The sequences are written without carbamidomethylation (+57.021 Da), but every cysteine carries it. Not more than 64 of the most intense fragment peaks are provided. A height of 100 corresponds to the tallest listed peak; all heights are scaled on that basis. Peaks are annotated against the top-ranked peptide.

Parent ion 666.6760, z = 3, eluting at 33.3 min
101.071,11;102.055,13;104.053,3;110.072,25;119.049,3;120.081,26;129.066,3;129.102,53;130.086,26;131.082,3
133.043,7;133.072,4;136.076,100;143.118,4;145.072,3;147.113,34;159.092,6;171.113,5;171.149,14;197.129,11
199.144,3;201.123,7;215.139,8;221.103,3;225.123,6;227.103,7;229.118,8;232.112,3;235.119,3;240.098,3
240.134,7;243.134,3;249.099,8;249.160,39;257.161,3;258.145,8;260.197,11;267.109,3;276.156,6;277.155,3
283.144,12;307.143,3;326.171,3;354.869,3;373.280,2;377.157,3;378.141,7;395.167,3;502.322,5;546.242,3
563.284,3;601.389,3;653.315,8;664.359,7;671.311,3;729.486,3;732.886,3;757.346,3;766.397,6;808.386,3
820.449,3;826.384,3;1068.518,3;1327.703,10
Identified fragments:
y1	147.11
y2	260.20
y3	373.28
y4	502.32
y5	601.39
y6	729.49
y11	1327.70
y11++	664.36
y12++	732.89
b2	277.16
b5	671.31
y1-H2O	129.10
y1-NH3	130.09
a2	249.16
int(VE-CO)	201.12
int(EL-CO)	215.14
int(EL-H2O)	225.12
int(PE)	227.10
int(VE)	229.12
int(HP)	235.12
int(EK-H2O)	240.13
int(EL)	243.13
int(EH-H2O)	249.10
int(EK)	258.15
int(EH)	267.11
int(QEH-H2O)	377.16
int(QEH)	395.17
Q immonium	101.07
E immonium	102.06
H immonium	110.07
Y immonium	136.08
Best hit: YLQEHPEDQEKVELLK [almost certain]
Chemical formula: C89H140N22O30
Monoisotopic mass: 1997.0106 Da
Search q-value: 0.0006
Organism: Mus musculus

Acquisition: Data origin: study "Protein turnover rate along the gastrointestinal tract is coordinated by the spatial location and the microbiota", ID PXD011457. Sample source (organism): Mus musculus. Epithelial cells were lysed in boiling SDS buffer, digested with LysC by FASP and fractionated by SAX into pH fractions. Mucus samples were prepared by FASP with guanidinium chloride. Analysis was by nanoLC-MS/MS on a Q Exactive. Sample conditions: fraction: SAX fraction pH 3. Fragmentation was done with HCD.